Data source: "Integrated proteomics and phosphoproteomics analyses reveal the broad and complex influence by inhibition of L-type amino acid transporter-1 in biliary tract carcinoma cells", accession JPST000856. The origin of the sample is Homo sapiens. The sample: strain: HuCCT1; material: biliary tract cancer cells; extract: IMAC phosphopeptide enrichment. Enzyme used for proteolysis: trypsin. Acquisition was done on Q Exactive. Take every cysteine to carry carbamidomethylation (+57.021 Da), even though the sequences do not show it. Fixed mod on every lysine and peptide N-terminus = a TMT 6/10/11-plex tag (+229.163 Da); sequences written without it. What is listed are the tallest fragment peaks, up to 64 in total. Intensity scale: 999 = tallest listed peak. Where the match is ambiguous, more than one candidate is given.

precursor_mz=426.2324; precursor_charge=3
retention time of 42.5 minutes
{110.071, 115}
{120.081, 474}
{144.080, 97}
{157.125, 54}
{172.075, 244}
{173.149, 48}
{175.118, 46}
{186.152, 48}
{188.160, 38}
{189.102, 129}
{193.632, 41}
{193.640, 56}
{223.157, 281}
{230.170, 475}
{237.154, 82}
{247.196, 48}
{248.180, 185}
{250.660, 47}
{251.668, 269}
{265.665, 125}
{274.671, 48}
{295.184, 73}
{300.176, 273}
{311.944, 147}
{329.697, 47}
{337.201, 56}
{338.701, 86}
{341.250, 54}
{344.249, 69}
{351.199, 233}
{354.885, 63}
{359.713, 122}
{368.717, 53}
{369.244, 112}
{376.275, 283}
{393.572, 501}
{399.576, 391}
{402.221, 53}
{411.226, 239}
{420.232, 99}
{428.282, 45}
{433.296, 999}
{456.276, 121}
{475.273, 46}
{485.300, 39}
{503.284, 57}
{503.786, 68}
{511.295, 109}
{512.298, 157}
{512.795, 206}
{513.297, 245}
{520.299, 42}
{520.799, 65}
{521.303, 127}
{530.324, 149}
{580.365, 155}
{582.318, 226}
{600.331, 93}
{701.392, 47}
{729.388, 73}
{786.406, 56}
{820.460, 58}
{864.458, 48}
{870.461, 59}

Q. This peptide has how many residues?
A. It has 7 residues.

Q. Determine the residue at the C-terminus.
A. K = lysine.

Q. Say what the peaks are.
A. 433.296 is y2, 393.572 is prec-H3PO4 3+, 230.170 is cleaved tag, 120.081 is imm. F, 376.275 is y1, 300.176 is b4-H3PO4 2+, 513.297 is b3-NH3, 580.365 is y3, 530.324 is b3, 265.665 is b3 2+, 456.276 is b2-NH3, 420.232 is prec-H2O 3+, 237.154 is b2 2+, 193.640 is b1 2+, 402.221 is b6-H3PO4 2+

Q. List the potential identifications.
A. RSGS(ph)FGK (secure, 99%)

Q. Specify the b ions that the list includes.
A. b1, b2 and b3.